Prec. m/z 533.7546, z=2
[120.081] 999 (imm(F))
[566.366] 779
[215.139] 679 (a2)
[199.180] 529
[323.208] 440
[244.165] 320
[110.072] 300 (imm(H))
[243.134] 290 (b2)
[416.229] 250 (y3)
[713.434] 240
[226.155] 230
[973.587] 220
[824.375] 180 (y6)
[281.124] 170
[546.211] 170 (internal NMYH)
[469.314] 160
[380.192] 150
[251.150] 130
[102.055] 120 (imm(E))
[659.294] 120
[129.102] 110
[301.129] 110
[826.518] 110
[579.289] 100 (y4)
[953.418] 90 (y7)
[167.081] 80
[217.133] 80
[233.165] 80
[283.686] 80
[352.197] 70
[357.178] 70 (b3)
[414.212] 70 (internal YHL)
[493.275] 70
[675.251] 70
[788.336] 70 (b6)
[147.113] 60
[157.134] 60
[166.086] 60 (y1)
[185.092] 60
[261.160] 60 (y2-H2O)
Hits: {"LENMYHLF": "99%"}
PTMs: none; Molecular formula: C50H71N11O13S; Calculated monoisotopic mass: 1065.4954 Da; Precursor mass error: -0.7 ppm; Intensity explained: 44%; Cleavages seen: 7 of 7; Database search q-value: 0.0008; Protein's organism: Mus musculus; Observed mass: 1065.495 Da

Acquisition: The sample is from Mus musculus. Sample conditions: material: brain. Digestion of the proteins employed trypsin. Instrument of acquisition: Q Exactive.